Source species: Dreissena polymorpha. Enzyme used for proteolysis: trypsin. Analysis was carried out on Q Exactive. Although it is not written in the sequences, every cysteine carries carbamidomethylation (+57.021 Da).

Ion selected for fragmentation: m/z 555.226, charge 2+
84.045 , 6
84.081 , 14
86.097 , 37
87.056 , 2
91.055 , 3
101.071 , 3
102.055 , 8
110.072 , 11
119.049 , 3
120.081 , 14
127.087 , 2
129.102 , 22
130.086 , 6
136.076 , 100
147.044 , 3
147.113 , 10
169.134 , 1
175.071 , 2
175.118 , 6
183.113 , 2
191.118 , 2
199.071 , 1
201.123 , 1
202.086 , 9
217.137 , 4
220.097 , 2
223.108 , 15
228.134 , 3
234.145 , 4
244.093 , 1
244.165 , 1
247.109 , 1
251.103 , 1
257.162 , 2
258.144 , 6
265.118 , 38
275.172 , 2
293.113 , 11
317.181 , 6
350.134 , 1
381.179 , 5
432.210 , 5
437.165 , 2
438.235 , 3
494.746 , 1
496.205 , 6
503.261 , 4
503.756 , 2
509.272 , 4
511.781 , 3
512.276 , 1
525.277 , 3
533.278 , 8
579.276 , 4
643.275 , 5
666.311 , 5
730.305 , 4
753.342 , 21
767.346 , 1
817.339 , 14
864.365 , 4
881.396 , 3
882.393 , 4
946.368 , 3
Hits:
  YESSFDM(+15.99)SK - 0.99
Calculated mass: 1108.4383 Da
Share of listed intensity explained: 65%
Bonds covered: 7 of 8
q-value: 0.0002
Protein's organism: Dreissena polymorpha
Neutral mass: 1108.437 Da
Ions assigned:
84.045  immonium E-H2O
84.081  immonium K-NH3
102.055  immonium E
120.081  immonium F
129.102  y1-H2O
130.086  y1-NH3
136.076  immonium Y
147.113  y1
175.071  SS internal
234.145  y2
265.118  a2
293.113  b2
317.181  y3-CH4SO
350.134  SFD internal
381.179  y3
432.210  y4-CH4SO
437.165  SSFD internal
496.205  y4
579.276  y5-CH4SO
643.275  y5
666.311  y6-CH4SO
730.305  y6
753.342  y7-CH4SO
817.339  y7